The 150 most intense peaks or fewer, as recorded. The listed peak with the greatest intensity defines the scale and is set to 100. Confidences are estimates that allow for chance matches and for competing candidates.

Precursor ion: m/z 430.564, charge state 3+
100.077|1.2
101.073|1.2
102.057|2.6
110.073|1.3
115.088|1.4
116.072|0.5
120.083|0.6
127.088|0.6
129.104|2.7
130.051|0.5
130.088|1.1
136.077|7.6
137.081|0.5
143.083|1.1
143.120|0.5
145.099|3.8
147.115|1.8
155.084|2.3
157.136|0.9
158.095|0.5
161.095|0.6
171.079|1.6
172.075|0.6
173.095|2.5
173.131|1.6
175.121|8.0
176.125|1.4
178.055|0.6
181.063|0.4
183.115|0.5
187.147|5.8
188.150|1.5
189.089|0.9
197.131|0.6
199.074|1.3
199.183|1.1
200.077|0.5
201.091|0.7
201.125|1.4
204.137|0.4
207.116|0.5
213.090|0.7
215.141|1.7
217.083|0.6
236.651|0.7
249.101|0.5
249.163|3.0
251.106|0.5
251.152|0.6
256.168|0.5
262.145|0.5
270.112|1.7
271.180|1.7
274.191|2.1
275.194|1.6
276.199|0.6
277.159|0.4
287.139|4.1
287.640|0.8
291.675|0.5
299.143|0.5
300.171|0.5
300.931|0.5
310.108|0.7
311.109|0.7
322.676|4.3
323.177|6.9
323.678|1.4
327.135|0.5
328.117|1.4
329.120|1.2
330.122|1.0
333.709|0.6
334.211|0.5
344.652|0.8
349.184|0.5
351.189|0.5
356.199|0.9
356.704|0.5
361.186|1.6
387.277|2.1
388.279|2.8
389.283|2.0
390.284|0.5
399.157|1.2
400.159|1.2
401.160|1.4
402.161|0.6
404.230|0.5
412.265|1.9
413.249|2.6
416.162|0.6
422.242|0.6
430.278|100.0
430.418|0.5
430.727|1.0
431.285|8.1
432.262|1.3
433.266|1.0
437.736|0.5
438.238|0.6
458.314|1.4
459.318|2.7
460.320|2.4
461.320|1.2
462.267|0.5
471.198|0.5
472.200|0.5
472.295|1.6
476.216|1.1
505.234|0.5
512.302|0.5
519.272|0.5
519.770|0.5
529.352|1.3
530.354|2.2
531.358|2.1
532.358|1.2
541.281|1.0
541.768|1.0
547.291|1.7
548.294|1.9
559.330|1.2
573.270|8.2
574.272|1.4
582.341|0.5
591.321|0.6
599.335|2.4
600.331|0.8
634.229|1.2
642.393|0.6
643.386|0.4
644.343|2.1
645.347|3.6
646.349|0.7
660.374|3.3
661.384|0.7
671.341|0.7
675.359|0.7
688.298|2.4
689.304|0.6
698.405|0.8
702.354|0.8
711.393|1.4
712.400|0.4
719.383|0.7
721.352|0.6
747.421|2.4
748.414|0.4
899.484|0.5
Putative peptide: YLNGGSVSVHTR
Confidence: 90%
Mods: none; Chemical formula: C55H88N18O18; Calculated monoisotopic mass: 1288.6524 Da; Share of listed intensity explained: 9%; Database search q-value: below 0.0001; Order not shown by the fragments: Y1-L2, H10-T11
Peaks accounted for: 110.073 Imm-H, 136.077 Imm-Y, 137.081 Imm-Y isotope, 158.095 y1-NH3, 175.121 y1, 176.125 y1 isotope, 207.116 y3 2+, 249.163 a2, 277.159 b2, 300.171 y5 2+, 505.234 b5, 512.302 y4, 599.335 y5, 698.405 y6, 899.484 y9

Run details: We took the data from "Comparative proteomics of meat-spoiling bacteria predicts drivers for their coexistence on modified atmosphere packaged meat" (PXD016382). Sample details: material: bacterial cells; medium: meat simulation medium; time: exponential growth phase. Digestion: trypsin. Instrument = Q Exactive HF-X; fragmentation = HCD.